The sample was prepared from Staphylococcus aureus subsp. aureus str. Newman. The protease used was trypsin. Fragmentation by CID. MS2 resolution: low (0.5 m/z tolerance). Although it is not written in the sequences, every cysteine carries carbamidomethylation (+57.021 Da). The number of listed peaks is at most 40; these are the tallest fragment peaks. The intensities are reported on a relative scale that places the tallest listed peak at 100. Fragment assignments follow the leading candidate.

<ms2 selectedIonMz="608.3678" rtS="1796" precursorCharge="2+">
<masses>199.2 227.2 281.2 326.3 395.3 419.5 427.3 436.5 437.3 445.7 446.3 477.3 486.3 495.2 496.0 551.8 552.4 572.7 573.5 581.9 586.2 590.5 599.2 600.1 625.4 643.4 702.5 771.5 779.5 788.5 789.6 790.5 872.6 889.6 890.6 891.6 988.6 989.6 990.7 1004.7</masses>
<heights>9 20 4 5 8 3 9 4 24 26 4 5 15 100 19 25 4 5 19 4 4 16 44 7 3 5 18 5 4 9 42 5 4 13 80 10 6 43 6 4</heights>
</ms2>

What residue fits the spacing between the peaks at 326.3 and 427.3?
Delta = 101.0; match: threonine (T) (residue mass 101.0).

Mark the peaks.
  199.2 a2
  227.2 b2
  326.3 b3
  395.3 y8++
  427.3 b4
  437.3 y5
  445.7 y9++
  486.3 a5 or y10-H2O++
  495.2 y10++
  551.8 y11++
  573.5 y6
  599.2 precursor-H2O++
  625.4 b6-H2O
  643.4 b6
  702.5 y7
  771.5 y8-H2O
  779.5 b7
  789.6 y8
  790.5 y8 isotope
  872.6 y9-H2O
  890.6 y9
  891.6 y9 isotope
  989.6 y10
  990.7 y10 isotope
  1004.7 b10

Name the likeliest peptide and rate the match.
LLVTSEK(+8)PGAGK(+8)
Confidence: secure

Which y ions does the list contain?
y5, y6, y7, y8, y9, y10 and y11.

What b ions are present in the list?
b2, b3, b4, b6, b7 and b10.